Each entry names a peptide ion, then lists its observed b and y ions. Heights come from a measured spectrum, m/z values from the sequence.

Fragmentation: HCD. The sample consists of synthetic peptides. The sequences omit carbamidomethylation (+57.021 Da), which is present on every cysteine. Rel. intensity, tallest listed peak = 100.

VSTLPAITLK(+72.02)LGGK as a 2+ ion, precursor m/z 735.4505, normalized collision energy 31
147.113 | 8 "y1"; 187.108 | 10 "b2"; 204.134 | 2 "y2"; 261.156 | 8 "y3"; 288.155 | 22 "b3";
374.240 | 8 "y4"; 394.747 | 1 "y7^2"; 401.239 | 7 "b4"; 486.808 | 1 "y9^2"; 498.292 | 1 "b5";
535.334 | 24 "y10^2"; 569.329 | 1 "b6"; 574.356 | 17 "y5"; 591.876 | 3 "y11^2"; 605.376 | 1 "b11^2";
633.887 | 1 "b12^2"; 682.413 | 1 "b7"; 687.440 | 7 "y6"; 788.488 | 16 "y7"; 901.572 | 13 "y8";
972.609 | 12 "y9"; 1069.662 | 100 "y10"; 1182.746 | 3 "y11"; 1283.793 | 2 "y12"; 1370.825 | 1 "y13"

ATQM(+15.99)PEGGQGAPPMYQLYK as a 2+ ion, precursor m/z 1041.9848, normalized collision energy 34
147.113 | 13 "y1"; 301.151 | 17 "b3"; 310.176 | 11 "y2"; 423.260 | 5 "y3"; 448.186 | 12 "b4";
551.319 | 5 "y4"; 714.382 | 7 "y5"; 818.395 | 4 "y15^2"; 845.423 | 5 "y6"; 942.475 | 10 "y7";
1039.528 | 100 "y8"; 1110.565 | 5 "y9"; 1167.587 | 10 "y10"; 1352.667 | 5 "y12"; 1409.688 | 9 "y13";
1635.784 | 15 "y15"

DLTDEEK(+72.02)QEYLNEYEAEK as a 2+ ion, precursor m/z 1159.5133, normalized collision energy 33
147.113 | 38 "y1"; 229.118 | 85 "b2"; 276.155 | 26 "y2"; 330.166 | 42 "b3"; 347.193 | 92 "y3";
445.193 | 24 "b4"; 476.235 | 62 "y4"; 574.235 | 47 "b5"; 639.298 | 81 "y5"; 703.278 | 35 "b6";
768.341 | 43 "y6"; 882.384 | 100 "y7"; 903.394 | 20 "b7"; 995.468 | 75 "y8"; 1158.531 | 87 "y9";
1287.574 | 90 "y10"; 1415.633 | 50 "y11"; 1615.749 | 35 "y12"; 1744.791 | 9 "y13"

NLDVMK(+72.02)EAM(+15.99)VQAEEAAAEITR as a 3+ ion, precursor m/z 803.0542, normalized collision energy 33
175.119 | 67 "y1"; 228.134 | 98 "b2"; 276.167 | 14 "y2"; 343.161 | 38 "b3"; 389.251 | 20 "y3";
442.230 | 36 "b4"; 518.293 | 30 "y4"; 573.270 | 11 "b5"; 589.330 | 43 "y5"; 660.367 | 58 "y6";
731.405 | 65 "y7"; 773.386 | 16 "b6"; 860.447 | 64 "y8"; 973.466 | 18 "b8"; 989.490 | 59 "y9";
1060.527 | 100 "y10"; 1120.501 | 19 "b9"; 1188.585 | 36 "y11"; 1287.654 | 18 "y12"

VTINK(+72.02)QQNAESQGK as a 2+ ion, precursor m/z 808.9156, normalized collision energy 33
147.113 | 33 "y1"; 201.123 | 51 "b2"; 204.134 | 48 "y2"; 332.193 | 17 "y3"; 419.225 | 100 "y4";
428.250 | 40 "b4"; 548.267 | 47 "y5"; 595.294 | 24 "y10^2"; 619.305 | 47 "y6"; 628.366 | 19 "b5";
733.348 | 66 "y7"; 861.406 | 72 "y8"; 989.465 | 48 "y9"; 1189.581 | 57 "y10"; 1303.624 | 66 "y11"

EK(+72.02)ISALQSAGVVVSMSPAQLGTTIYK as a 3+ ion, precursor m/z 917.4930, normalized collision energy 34
147.113 | 15 "y1"; 310.176 | 25 "y2"; 330.166 | 30 "b2"; 357.705 | 5 "b6^2"; 421.735 | 11 "b7^2";
423.260 | 5 "y3"; 443.250 | 13 "b3"; 465.251 | 25 "b8^2"; 500.769 | 10 "b9^2"; 524.308 | 14 "y4";
529.280 | 49 "b10^2"; 530.282 | 15 "b4"; 546.308 | 6 "y10^2"; 578.814 | 24 "b11^2"; 601.319 | 15 "b5";
625.356 | 11 "y5"; 628.348 | 8 "b12^2"; 682.377 | 39 "y6"; 714.403 | 21 "b6"; 795.461 | 23 "y7";
842.462 | 12 "b7"; 911.493 | 15 "y18^2"; 923.520 | 16 "y8"; 929.494 | 9 "b8"; 994.557 | 7 "y9";
1000.531 | 11 "b9"; 1057.552 | 46 "b10"; 1063.562 | 32 "b21^2"; 1091.609 | 100 "y10"; 1156.621 | 23 "b11";
1164.609 | 12 "b23^2"; 1178.642 | 78 "y11"; 1309.682 | 25 "y12"; 1354.758 | 6 "b13"; 1396.714 | 38 "y13";
1495.782 | 27 "y14"; 1594.851 | 8 "y15"

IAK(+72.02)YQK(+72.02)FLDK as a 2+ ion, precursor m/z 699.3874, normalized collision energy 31
147.113 | 87 "y1"; 185.128 | 76 "b2"; 262.140 | 69 "y2"; 375.224 | 40 "y3"; 385.245 | 99 "b3";
507.269 | 9 "y7^2"; 512.279 | 15 "b7^2"; 522.292 | 33 "y4"; 548.308 | 14 "b4"; 607.327 | 24 "y8^2";
642.845 | 3 "y9^2"; 722.408 | 35 "y5"; 850.467 | 33 "y6"; 876.483 | 2 "b6"; 1013.530 | 100 "y7";
1213.646 | 37 "y8"; 1251.662 | 1 "b9"; 1284.683 | 19 "y9"